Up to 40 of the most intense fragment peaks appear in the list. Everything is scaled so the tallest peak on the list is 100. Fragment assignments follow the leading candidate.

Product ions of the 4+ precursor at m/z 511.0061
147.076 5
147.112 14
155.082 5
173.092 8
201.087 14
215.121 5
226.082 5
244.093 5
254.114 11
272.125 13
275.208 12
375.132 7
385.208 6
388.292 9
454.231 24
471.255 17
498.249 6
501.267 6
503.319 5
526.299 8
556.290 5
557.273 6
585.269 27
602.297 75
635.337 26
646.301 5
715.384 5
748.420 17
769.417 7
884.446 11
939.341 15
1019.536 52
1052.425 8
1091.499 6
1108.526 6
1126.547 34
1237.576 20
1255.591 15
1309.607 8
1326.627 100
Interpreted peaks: 147.112 = y1, 275.208 = y2, 388.292 = y3, 503.319 = y4, 769.417 = y6, 884.446 = y7, 1126.547 = y9, 1255.591 = y10, 1326.627 = y11, 471.255 = b4, 602.297 = b5, 715.384 = b6, 1237.576 = y10-H2O, 1309.607 = y11-NH3, 454.231 = b4-NH3, 585.269 = b5-NH3, 173.092 = internal-AE-CO, 201.087 = internal-AE, 226.082 = internal-EN-H2O, 244.093 = internal-EN, 375.132 = internal-ENM
Sequences that fit: {"KVENMIAENQDEHDIKK": "99%"}
Elemental formula: C85H141N25O31S | Share of listed intensity explained: 67% | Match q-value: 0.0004 | From protein: Tubulin-specific chaperone A (NEMVEDRAFT_v1g184658, A7S1Y3)

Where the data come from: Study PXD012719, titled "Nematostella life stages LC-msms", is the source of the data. Sample from Nematostella vectensis. The proteins underwent trypsin digestion. MS used: Q Exactive. Fragment peaks have been charge-reduced to 1+ wherever their charge could be determined.